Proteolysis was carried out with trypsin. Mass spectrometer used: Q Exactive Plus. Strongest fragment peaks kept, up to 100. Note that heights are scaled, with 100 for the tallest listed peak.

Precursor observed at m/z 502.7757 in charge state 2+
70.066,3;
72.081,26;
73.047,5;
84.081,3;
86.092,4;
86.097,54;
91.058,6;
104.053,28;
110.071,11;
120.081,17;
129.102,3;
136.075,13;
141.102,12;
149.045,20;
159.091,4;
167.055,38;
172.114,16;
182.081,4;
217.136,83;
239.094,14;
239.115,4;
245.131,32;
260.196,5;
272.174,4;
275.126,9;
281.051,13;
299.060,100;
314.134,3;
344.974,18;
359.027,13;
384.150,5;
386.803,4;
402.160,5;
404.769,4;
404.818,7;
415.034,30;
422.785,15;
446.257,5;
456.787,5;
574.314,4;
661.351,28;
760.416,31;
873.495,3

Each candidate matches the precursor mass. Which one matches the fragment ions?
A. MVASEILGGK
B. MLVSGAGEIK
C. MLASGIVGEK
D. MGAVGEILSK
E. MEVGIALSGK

Answer: B
Counting the matched b and y ions gives 1 for A, 7 for B, 3 for C, 1 for D and 1 for E.

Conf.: 0.99
Ions assigned:
m/z 72.081: imm V
m/z 84.081: imm K-NH3
m/z 86.097: imm L/I
m/z 104.053: imm M
m/z 129.102: y1-H2O
m/z 217.136: a2
m/z 245.131: b2
m/z 260.196: y2
m/z 446.257: y4
m/z 574.314: y6
m/z 661.351: y7
m/z 760.416: y8
m/z 873.495: y9